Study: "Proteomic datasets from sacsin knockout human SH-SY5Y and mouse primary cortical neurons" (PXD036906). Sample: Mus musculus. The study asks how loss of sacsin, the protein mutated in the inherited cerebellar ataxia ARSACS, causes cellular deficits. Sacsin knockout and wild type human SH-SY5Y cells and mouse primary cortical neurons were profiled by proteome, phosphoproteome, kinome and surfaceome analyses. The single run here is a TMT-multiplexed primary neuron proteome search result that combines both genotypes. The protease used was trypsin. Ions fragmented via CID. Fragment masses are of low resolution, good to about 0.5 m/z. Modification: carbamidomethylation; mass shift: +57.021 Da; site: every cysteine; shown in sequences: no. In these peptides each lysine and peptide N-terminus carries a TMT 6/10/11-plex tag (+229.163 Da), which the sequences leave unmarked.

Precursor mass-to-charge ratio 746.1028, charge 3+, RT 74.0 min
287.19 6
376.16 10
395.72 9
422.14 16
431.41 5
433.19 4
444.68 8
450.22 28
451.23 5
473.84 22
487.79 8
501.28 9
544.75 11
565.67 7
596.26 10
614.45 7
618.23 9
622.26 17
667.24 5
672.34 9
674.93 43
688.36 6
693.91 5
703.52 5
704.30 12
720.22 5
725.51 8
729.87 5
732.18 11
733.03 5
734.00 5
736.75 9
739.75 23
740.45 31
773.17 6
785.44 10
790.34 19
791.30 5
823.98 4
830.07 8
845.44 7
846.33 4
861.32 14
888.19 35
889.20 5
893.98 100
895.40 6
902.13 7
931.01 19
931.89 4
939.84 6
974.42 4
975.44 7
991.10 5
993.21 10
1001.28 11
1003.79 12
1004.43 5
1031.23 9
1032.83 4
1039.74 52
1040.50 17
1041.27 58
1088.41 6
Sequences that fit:
  GYPPEDIFNLAGKK - secure
PTMs: only the fixed ones | Molecular formula: C96[13C]12H169N20[15N]3O27 | Error: -0.3 ppm | Explained intensity: 49% | Backbone bonds with an ion: 11 of 13 | Protein's organism: Mus musculus | Order not fixed by the main ion series: P4-E5, G12-K13
Assignments: b1 287.19, y1 376.16, y3^2 395.72, a2 422.14, b2 or y8^3 450.22, b7^2 501.28, y6^2 544.75, y12^3 596.26, y7^2 618.23, y8^2 674.93, b10^2 688.36, y9^2 732.18, b5 773.17, y3 790.34, y3 M+1 791.30, y11^2 845.44, y4 861.32, b6 888.19, b6 M+1 889.20, y12^2 893.98, b13^2 931.01, y5 974.42, y13^2 975.44, b7 1001.28, y6 1088.41